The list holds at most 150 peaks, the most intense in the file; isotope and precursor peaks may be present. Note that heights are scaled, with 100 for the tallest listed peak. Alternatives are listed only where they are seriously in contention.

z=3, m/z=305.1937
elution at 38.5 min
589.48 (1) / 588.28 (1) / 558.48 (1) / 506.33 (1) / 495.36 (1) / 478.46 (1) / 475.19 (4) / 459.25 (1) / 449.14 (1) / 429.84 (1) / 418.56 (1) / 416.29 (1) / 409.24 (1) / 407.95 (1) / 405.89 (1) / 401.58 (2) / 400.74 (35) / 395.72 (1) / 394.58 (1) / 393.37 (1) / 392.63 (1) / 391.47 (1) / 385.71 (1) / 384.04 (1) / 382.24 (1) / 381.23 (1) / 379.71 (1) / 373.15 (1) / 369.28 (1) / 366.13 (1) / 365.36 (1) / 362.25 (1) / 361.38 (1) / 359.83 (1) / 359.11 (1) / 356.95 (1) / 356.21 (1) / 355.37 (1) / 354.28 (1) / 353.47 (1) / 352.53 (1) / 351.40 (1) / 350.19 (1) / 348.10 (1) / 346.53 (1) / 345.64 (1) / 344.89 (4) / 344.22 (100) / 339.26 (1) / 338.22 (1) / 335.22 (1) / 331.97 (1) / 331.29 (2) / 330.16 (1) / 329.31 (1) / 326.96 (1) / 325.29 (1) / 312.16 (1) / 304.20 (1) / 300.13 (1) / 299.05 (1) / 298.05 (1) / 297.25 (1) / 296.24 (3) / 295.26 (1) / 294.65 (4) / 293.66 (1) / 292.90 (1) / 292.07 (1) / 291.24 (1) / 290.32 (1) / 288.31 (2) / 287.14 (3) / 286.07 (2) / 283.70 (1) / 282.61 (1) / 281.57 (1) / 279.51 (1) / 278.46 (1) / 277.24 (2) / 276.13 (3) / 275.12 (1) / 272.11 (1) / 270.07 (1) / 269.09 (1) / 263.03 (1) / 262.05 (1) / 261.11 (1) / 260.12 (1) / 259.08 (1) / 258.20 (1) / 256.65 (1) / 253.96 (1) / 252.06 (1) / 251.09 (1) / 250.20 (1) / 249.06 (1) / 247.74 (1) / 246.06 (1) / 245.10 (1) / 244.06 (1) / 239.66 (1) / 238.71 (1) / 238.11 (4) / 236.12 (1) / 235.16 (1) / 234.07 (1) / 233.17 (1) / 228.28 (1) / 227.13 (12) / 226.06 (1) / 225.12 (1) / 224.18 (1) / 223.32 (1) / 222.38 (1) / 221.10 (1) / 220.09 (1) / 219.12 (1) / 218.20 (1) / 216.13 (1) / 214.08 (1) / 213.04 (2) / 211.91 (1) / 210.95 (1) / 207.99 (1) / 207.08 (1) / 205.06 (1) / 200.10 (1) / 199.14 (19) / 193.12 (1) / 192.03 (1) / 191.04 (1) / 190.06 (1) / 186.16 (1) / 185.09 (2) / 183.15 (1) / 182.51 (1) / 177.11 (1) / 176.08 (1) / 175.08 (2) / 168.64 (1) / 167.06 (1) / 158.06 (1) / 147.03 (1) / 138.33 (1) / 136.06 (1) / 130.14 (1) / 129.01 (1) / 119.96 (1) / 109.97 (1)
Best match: LIVLHYR
Probability: 0.99
PTMs: none | Elemental formula: C44H72N12O9 | Monoisotopic mass: 912.5545 Da | Error: +5.2 ppm | From protein: Probable cytosol aminopeptidase (pepA, A0A1E7YQ04) | Position in protein: 249-255 | Species: Acidithiobacillus caldus
Assignments:
199.14 a2
227.13 b2
238.11 y3^2
294.65 y4^2
344.22 y5^2
400.74 y6^2
475.19 y3

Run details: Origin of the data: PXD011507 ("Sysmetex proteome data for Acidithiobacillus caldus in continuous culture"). The material is from Acidithiobacillus caldus. The sample: strain: DSM 8584; genome: GCF_000175575.2; setting: axenic continuous culture, 38 °C; medium: Mackintosh basal salt medium with 5 mM potassium tetrathionate, pH 2.0. Proteolysis was carried out with trypsin. Mass spectrometer: LTQ Orbitrap Elite. Fragmentation method: CID. Fragment m/z values are accurate only to about 0.5.